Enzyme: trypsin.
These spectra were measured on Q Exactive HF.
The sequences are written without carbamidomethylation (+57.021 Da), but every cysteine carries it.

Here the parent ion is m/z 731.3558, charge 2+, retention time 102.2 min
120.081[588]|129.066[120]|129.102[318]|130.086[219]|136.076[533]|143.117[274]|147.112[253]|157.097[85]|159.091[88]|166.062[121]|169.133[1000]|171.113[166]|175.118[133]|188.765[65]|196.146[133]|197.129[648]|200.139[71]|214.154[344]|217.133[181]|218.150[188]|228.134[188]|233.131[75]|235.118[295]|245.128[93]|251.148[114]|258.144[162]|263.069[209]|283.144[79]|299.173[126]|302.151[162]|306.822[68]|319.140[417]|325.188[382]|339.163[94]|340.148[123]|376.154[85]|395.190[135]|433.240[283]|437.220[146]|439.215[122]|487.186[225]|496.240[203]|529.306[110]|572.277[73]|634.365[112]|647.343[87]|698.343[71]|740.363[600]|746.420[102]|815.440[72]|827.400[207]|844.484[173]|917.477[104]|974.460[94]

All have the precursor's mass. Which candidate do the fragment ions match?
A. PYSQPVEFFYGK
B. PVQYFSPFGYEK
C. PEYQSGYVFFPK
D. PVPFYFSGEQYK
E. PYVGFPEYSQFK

PVQYFSPFGYEK, labeled B. Matched b and y ions by option: 1 for A, 8 for B, 1 for C, 2 for D and 1 for E.

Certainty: 0.99
Fragment matches:
120.081: immonium F
129.102: y1-H2O+
130.086: y1-NH3+
136.076: immonium Y
147.112: y1+
169.133: a2+
197.129: b2+
200.139: internal VQ-CO
217.133: internal PF-CO
228.134: internal VQ
245.128: internal PF
258.144: y2-H2O+
302.151: internal PFG
325.188: b3+
439.215: y3+
496.240: y4+
740.363: y6+
827.400: y7+
974.460: y8+